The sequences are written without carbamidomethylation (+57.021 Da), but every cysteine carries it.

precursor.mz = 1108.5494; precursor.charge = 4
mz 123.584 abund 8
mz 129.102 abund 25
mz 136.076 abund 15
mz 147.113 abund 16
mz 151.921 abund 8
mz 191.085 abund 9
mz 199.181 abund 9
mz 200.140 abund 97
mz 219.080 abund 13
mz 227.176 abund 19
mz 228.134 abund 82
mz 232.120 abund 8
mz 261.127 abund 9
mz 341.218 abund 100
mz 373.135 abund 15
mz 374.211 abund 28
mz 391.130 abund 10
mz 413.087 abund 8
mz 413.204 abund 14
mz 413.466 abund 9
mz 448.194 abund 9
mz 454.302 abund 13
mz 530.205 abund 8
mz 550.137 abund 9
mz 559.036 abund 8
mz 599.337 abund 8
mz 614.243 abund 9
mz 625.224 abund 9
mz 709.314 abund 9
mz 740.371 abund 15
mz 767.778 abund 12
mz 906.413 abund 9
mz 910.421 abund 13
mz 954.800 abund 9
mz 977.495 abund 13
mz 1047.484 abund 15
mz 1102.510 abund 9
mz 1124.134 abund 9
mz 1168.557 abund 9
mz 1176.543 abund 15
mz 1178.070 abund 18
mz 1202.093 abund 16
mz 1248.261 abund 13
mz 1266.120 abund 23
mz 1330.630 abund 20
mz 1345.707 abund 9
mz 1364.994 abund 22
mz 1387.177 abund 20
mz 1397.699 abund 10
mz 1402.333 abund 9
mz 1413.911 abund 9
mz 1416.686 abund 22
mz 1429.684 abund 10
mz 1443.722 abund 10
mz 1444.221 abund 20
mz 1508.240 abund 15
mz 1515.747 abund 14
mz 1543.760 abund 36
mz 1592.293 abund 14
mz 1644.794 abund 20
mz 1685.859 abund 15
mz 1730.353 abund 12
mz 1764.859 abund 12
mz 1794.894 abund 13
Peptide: NILIM[+15.9949]AGDEASTIAEIIEECGGLEKIEVLQQHENEDIYK 90%
PTMs: oxidation on M5 | Mass error: +4.0 ppm | Backbone bonds with an ion: 15 of 38 | From protein: Importin subunit alpha-4 (KPNA3, O00505) | Residues: 437-475 | Order taken from the database: N1-I2, M5-I13, E19-I26, L29-Q31, E33-Y38
Peak labels:
y1	147.113
y7	910.421
y8	1047.484
y12	1515.747
y13	1644.794
y21 2+	1266.120
y22 2+	1330.630
y23 2+	1387.177
y24 2+	1443.722
y26 2+	1543.760
b2	228.134
b3	341.218
b4	454.302
b14	1416.686
b28 2+	1508.240
y1-H2O	129.102
a2	200.140
internal-M[+15.9949]A-CO	191.085
internal-IL-CO	199.181
internal-M[+15.9949]A	219.080
internal-IL	227.176
internal-IM[+15.9949]	261.127
internal-ENE	373.135
internal-LIM[+15.9949]	374.211
internal-M[+15.9949]AGD	391.130
imm. Y	136.076
y24 2+ isotope	1444.221

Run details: The biological material was derived from Homo sapiens. Recorded for this sample: clinical group: histologically normal; time: fetal; material: heart; extract: basic reversed-phase peptide fractionation; method: basic reversed-phase fractionation, LTQ Orbitrap Elite; fraction: 07. Proteolysis: trypsin. Fragmentation: HCD.